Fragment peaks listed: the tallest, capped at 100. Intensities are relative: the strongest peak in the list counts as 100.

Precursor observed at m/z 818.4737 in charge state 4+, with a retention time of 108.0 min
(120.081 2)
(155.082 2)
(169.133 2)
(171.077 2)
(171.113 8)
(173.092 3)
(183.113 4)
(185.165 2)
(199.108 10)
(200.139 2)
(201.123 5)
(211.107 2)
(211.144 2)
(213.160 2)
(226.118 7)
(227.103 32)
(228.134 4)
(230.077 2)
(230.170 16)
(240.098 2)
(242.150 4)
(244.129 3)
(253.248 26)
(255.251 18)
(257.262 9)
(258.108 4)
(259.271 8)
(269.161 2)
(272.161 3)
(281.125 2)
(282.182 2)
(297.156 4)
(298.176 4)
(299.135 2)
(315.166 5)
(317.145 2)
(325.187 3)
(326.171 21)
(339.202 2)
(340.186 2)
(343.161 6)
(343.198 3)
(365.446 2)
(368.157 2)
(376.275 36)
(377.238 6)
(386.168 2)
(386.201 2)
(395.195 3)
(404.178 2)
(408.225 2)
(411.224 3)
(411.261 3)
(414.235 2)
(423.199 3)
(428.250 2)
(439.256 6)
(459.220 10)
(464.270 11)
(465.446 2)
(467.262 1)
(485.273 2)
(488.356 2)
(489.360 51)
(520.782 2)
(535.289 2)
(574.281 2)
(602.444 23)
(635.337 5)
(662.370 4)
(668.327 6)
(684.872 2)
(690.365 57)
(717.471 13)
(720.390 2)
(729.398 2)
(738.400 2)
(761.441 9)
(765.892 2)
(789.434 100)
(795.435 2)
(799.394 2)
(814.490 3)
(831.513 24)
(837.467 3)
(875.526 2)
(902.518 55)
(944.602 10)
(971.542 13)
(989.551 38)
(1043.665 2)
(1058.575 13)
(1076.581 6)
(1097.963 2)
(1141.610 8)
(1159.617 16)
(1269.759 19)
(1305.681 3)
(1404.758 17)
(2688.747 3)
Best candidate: (tmt)-FSPEVISSTQVAATAVALPEVINDILK(tmt) (99%)
Mods: a TMT 6/10/11-plex tag on the N-terminus and a TMT 6/10/11-plex tag on K27 | Calculated mass: 3269.8528 Da | Precursor mass error: +3.9 ppm | Bond coverage: 17 of 26 | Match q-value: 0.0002 | Protein match: phosphomevalonate kinase (KIW84_052406, A0A9D4WS06) | Position in protein: 258-284
Peaks accounted for: 120.081 [immonium F]; 155.082 [internal AT-H2O]; 171.113 [internal VA]; 173.092 [internal AT]; 183.113 [internal IS-H2O]; 185.165 [internal VI-CO]; 199.108 [internal PE-CO]; 200.139 [internal QV-CO]; 201.123 [internal IS]; 211.144 [internal LP]; 213.160 [internal VI]; 226.118 [internal AAT-H2O]; 227.103 [internal PE]; 228.134 [internal QV]; 230.077 [internal ND]; 230.170 [cleaved tag]; 242.150 [internal VAA]; 244.129 [internal AAT]; 272.161 [internal TAV]; 282.182 [internal ALP]; 299.135 [internal STQ-H2O]; 315.166 [internal AATA]; 317.145 [internal STQ]; 326.171 [internal PEV]; 340.186 [internal LPE]; 343.161 [internal IND]; 343.198 [internal VAAT]; 376.275 [y1]; 377.238 [b1]; 404.178 [internal SSTQ]; 411.224 [internal ALPE]; 439.256 [internal PEVI]; 464.270 [b2]; 489.360 [y2]; 602.444 [y3]; 662.370 [a4]; 668.327 [internal PEVIND]; 690.365 [b4]; 717.471 [y4]; 761.441 [a5]; 789.434 [b5]; 814.490 [y5-NH3]; 831.513 [y5]; 902.518 [b6]; 944.602 [y6]; 971.542 [b7-H2O]; 989.551 [b7]; 1043.665 [y7]; 1058.575 [b8-H2O]; 1076.581 [b8]; 1159.617 [b9-H2O]; 1269.759 [y9]; 1305.681 [b10]; 1404.758 [b11]

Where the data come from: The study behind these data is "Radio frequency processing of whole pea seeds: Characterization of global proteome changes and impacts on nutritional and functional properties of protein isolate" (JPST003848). The sample originates from Lathyrus oleraceus subsp. oleraceus. Recorded for this sample: material: seed protein isolate. Protein digestion was performed with trypsin. Acquisition was done on Q Exactive.